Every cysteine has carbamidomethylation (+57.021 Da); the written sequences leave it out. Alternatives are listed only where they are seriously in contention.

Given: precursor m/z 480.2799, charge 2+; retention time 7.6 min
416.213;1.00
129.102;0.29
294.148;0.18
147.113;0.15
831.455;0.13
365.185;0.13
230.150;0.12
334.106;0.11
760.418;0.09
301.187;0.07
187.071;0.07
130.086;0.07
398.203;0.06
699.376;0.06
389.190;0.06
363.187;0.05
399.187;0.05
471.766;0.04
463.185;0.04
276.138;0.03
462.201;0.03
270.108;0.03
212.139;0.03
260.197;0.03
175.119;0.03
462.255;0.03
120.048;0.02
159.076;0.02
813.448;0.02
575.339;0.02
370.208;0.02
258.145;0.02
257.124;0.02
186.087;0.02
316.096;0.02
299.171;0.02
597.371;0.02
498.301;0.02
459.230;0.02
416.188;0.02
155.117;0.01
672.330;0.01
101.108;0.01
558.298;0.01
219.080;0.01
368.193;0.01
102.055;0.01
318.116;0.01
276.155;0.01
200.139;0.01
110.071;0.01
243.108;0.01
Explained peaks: [(147.113, "y1"), (276.155, "y2"), (363.187, "y3"), (462.255, "y4"), (575.339, "y5"), (760.418, "y7"), (831.455, "y8"), (200.139, "b2"), (498.301, "b5"), (597.371, "b6"), (813.448, "b8"), (129.102, "y1-H2O"), (130.086, "y1-NH3"), (258.145, "y2-H2O"), (368.193, "b4-NH3"), (101.108, "a1"), (471.766, "prec-NH3^2+"), (257.124, "AGQ internal"), (299.171, "GQL internal"), (370.208, "AGQL internal"), (102.055, "imm(E)")]
Likeliest peptide: KAGQLVSEK [firm, 99%]
Mods: none
Formula: C41H74N12O14
Calculated mass: 958.5447 Da
Matched intensity: 31%
From protein: Nebulin-related-anchoring protein (NRAP, Q86VF7)
Observed mass: 958.545 Da

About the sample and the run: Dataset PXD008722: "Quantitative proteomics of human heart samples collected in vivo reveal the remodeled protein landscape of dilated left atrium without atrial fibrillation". Material from Homo sapiens was analysed. Sample details: material: right atrium biopsy; clinical group: mitral valve regurgitation; fraction: 1. For digestion, trypsin was used. Instrument: Q Exactive, HCD.